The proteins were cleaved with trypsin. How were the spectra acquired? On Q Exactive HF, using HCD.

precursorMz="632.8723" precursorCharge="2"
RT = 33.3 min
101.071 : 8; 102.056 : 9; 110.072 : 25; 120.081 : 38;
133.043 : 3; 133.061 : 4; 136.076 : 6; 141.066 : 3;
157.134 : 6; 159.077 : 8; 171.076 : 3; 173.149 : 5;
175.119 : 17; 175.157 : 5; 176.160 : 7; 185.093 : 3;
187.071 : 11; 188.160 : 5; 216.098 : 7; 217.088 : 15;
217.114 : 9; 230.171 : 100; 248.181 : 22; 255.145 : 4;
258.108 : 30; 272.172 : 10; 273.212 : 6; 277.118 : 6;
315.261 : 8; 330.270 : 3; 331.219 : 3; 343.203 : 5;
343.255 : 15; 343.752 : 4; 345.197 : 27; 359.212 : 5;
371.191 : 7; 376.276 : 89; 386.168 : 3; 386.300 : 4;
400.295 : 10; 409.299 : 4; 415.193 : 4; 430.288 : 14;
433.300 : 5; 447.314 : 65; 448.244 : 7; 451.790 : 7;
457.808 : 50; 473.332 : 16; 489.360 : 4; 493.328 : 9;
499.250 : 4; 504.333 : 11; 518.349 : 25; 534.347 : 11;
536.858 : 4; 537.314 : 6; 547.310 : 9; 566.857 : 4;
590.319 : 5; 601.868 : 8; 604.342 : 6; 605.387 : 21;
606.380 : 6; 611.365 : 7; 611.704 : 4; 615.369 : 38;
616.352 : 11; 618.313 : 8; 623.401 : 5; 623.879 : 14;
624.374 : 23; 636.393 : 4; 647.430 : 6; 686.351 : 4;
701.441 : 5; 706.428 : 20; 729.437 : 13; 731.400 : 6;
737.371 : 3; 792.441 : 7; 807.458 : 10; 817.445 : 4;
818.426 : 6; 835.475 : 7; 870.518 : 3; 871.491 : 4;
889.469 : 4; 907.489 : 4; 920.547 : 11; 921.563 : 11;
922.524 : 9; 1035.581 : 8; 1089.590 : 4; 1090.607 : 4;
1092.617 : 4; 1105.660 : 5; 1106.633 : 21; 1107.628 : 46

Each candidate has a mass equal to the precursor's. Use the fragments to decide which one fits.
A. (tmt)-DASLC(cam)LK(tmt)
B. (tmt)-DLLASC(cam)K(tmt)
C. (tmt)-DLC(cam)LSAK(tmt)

Answer: C
Matched b and y ions: 6 for A, 6 for B and 11 for C.

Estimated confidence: 99%
Peak labels:
376.276,y1
447.314,y2
534.347,y3
647.430,y4
807.458,y5
920.547,y6
345.197,b1
618.313,b3
731.400,b4
818.426,b5
889.469,b6
430.288,a2
590.319,a3
133.043,imm. C(cam)
230.171,intact tag